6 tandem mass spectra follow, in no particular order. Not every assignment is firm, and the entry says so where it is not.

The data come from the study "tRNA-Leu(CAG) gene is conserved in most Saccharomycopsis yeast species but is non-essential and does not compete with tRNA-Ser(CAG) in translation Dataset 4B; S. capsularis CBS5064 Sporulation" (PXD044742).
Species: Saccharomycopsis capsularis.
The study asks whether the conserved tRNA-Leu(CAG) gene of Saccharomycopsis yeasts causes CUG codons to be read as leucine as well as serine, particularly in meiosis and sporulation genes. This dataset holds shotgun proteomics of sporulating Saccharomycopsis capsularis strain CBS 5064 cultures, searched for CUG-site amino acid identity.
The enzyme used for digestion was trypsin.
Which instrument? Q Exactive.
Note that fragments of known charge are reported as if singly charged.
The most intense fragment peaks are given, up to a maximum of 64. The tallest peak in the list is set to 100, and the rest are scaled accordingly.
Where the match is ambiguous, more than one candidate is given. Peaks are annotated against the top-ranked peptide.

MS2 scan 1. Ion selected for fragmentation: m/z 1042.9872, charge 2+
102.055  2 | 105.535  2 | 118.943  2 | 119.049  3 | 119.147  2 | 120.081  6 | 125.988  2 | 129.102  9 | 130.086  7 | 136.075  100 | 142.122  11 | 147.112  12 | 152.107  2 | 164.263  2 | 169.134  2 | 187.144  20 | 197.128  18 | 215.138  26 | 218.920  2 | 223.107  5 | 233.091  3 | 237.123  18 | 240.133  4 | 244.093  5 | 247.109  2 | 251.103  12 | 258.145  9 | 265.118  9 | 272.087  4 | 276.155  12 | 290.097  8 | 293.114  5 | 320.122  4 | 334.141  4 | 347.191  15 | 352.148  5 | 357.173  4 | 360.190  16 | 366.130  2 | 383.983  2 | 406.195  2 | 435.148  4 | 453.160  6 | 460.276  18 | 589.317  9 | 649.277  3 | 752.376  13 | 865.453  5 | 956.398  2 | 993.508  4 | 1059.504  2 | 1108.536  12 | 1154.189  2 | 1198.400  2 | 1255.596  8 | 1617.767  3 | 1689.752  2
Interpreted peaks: 136.08 [imm(Y)] | 215.14 [b2] | 187.14 [a2] | 197.13 [b2-H2O] | 237.12 [internal TY-CO] | 460.28 [y4] | 360.19 [b3-H2O] | 347.19 [y3] | 752.38 [y6] | 1108.54 [y9] | 251.10 [internal YS] | 276.16 [y2] | 147.11 [y1] | 265.12 [internal TY] | 589.32 [y5] | 129.10 [y1-H2O] | 258.15 [y2-H2O] | 290.10 [internal SSD] | 130.09 [y1-NH3] | 453.16 [internal YSSD] | 120.08 [imm(F)] | 865.45 [y7] | 223.11 [internal YS-CO] | 293.11 [internal YE] | 244.09 [internal DQ] | 352.15 [internal TYS] | 272.09 [internal SSD-H2O] | 357.17 [internal DQL] | 334.14 [internal TYS-H2O] | 993.51 [y8] | 233.09 [internal YS-H2O] | 649.28 [b6-H2O] | 366.13 [internal SDY] | 1689.75 [y14-H2O] | 406.20 [internal LYE] | 247.11 [internal TY-H2O] | 102.06 [imm(E)]
Call: ITYSSDYFDQLYELAEK
Probability correct: 99%
Close rivals: -
PTMs: none
Calculated mass: 2083.9626 Da
Error: -1.3 ppm
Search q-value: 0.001
Neutral mass: 2083.960 Da

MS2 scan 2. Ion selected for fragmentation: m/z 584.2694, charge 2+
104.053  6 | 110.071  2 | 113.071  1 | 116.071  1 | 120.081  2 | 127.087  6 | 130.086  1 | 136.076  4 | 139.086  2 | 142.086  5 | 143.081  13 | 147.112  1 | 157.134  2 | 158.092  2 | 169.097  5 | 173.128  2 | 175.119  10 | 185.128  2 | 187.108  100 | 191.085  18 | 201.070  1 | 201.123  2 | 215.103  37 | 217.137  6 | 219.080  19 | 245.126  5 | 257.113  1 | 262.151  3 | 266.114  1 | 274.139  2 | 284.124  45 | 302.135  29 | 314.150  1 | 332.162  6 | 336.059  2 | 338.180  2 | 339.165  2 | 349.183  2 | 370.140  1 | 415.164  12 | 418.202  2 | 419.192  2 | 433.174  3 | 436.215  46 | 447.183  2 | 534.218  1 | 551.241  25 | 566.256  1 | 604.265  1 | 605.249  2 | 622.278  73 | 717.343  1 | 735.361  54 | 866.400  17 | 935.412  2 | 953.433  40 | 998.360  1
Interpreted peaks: 187.11 [a2] | 622.28 [y6] | 735.36 [y7] | 436.22 [y4] | 284.12 [b3-H2O] | 953.43 [y9] | 215.10 [b2] | 302.14 [b3] | 551.24 [y5] | 219.08 [internal SM] | 191.09 [internal SM-CO] | 866.40 [y8] | 415.16 [b4-H2O] | 175.12 [y1] | 104.05 [imm(M)] | 332.16 [internal SMI] | 245.13 [y2-NH3] | 262.15 [y2] | 433.17 [b4] | 158.09 [y1-NH3] | 605.25 [y6-NH3] | 418.20 [y4-H2O] | 157.13 [internal IA-CO] | 185.13 [internal IA] | 419.19 [y4-NH3] | 349.18 [y3] | 274.14 [a3] | 201.07 [internal SM-H2O] | 604.27 [y6-H2O] | 534.22 [y5-NH3]
Call: DVSMIADSSSR
Probability correct: 99%
Close rivals: -
PTMs: none
Calculated mass: 1166.5238 Da
Error: +0.4 ppm
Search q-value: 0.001
Neutral mass: 1166.524 Da

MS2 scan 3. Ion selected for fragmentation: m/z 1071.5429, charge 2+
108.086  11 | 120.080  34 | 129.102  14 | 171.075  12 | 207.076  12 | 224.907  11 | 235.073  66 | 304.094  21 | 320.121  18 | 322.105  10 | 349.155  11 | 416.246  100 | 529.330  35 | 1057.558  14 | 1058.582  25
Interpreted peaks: 416.25 [y4] | 235.07 [b2] | 529.33 [y5] | 120.08 [imm(F)] | 304.09 [b3-H2O] | 129.10 [y1-H2O] | 171.08 [b2-CH4SO] | 207.08 [a2] | 322.11 [b3]
Call: M[Oxidation]SSFGDFIALSNIVDLPTAK
Probability correct: 60%
Close rivals: another sequence or form 40%
Neutral mass: 2141.071 Da

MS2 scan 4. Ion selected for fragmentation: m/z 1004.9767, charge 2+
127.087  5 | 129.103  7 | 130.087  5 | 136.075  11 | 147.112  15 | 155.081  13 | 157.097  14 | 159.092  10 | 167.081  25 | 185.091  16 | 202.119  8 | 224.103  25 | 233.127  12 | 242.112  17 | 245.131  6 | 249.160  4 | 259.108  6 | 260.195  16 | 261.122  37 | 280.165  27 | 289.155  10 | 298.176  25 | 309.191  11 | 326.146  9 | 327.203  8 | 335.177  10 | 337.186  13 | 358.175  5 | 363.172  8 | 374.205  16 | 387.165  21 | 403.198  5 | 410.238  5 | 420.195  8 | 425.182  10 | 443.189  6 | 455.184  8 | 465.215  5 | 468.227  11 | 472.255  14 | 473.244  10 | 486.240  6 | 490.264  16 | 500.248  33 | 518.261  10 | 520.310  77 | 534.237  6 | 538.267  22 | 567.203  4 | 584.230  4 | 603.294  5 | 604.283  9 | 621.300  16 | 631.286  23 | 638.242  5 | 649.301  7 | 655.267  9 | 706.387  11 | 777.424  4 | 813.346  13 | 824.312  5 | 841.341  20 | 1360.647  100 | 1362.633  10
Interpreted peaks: 1360.65 [y12] | 520.31 [y4] | 500.25 [b5-H2O] | 280.17 [internal PSL-H2O] | 298.18 [internal PSL] | 224.10 [internal GPS-H2O] | 631.29 [b6-H2O] | 387.17 [b4-H2O] | 242.11 [internal GPS] | 621.30 [a6] | 490.26 [a5] | 260.20 [y2] | 374.21 [internal PYI] | 147.11 [y1] | 706.39 [y5] | 136.08 [imm(Y)] | 518.26 [b5] | 159.09 [imm(W)] | 326.15 [internal PGGN] | 455.18 [internal PGGNE] | 649.30 [b6] | 129.10 [y1-H2O] | 130.09 [y1-NH3] | 584.23 [internal PGGNEE] | 777.42 [y6]
Call: YGPSLMPGGNEEAWPYIK
Probability correct: 90%
Close rivals: -
PTMs: none
Calculated mass: 2007.9400 Da
Error: -0.6 ppm
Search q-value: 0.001
Neutral mass: 2007.939 Da

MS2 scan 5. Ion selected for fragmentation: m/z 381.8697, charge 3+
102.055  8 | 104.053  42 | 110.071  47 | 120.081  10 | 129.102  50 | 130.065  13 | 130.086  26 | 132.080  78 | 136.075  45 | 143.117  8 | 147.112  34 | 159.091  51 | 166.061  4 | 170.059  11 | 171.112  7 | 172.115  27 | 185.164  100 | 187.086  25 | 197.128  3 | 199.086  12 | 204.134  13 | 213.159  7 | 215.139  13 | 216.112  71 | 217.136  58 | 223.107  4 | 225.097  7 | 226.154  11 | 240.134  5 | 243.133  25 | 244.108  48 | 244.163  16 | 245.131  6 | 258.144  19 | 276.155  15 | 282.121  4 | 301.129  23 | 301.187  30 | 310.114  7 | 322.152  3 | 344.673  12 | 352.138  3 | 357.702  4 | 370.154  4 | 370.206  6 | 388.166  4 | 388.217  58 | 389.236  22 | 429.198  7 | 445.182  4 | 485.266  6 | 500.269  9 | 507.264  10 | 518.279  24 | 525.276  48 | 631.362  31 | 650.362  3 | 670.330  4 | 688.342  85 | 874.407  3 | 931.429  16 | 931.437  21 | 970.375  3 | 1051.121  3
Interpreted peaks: 185.16 [a2] | 688.34 [y6] | 216.11 [internal GW-CO] | 388.22 [y4] | 159.09 [imm(W)] | 129.10 [y1-H2O] | 525.28 [y5] | 244.11 [internal GW] | 110.07 [imm(H)] | 136.08 [imm(Y)] | 147.11 [y1] | 301.19 [y3] | 130.09 [y1-NH3] | 301.13 [internal YH] | 931.44 [y8] | 244.16 [y2] | 344.67 [y6^2+] | 226.15 [y2-H2O] | 507.26 [y5-H2O] | 143.12 [internal IG-CO] | 429.20 [y7-NH3^2+] | 225.10 [internal HS] | 213.16 [b2] | 171.11 [internal IG] | 370.21 [y4-H2O] | 670.33 [y6-H2O] | 445.18 [internal YHSG] | 282.12 [internal HSG]
Call: VIGWYHSGPK
Probability correct: 99%
Close rivals: -
PTMs: none
Calculated mass: 1142.5873 Da
Error: -0.0 ppm
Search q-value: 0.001
Neutral mass: 1142.587 Da

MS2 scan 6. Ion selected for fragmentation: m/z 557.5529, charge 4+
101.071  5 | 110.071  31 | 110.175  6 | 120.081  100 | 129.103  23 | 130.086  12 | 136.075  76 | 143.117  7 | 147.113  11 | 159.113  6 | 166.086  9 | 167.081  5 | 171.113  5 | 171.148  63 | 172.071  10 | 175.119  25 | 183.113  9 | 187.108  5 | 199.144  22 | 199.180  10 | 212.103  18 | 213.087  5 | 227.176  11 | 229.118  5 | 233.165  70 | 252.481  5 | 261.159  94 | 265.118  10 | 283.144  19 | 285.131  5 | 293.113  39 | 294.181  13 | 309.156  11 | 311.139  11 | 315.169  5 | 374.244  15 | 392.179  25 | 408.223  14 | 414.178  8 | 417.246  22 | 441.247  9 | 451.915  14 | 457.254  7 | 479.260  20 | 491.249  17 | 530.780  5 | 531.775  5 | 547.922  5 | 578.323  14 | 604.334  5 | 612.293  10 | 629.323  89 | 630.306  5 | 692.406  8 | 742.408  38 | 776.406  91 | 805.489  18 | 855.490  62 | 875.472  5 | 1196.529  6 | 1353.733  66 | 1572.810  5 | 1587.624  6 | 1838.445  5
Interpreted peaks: 120.08 [imm(F)] | 776.41 [y6] | 136.08 [imm(Y)] | 1353.73 [y12] | 171.15 [a2] | 293.11 [internal YE] | 742.41 [b7-H2O] | 110.07 [imm(H)] | 392.18 [internal VYE] | 129.10 [y1-H2O] | 199.14 [b2] | 479.26 [internal PPNVA] | 212.10 [internal NP] | 491.25 [b4] | 451.92 [y12^3+] | 408.22 [internal PPNV] | 294.18 [y2] | 130.09 [y1-NH3] | 309.16 [internal NPP] | 147.11 [y1] | 265.12 [internal YE-CO] | 172.07 [internal GN] | 441.25 [y3] | 143.12 [internal IG-CO] | 875.47 [y7] | 630.31 [internal PTHFF] | 229.12 [internal EV] | 171.11 [internal IG]
Call: VVYEVIGNPPNVAVPTHFFK
Probability correct: 90%
Close rivals: -
PTMs: none
Calculated mass: 2226.1837 Da
Error: -0.6 ppm
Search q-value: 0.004
Neutral mass: 2226.182 Da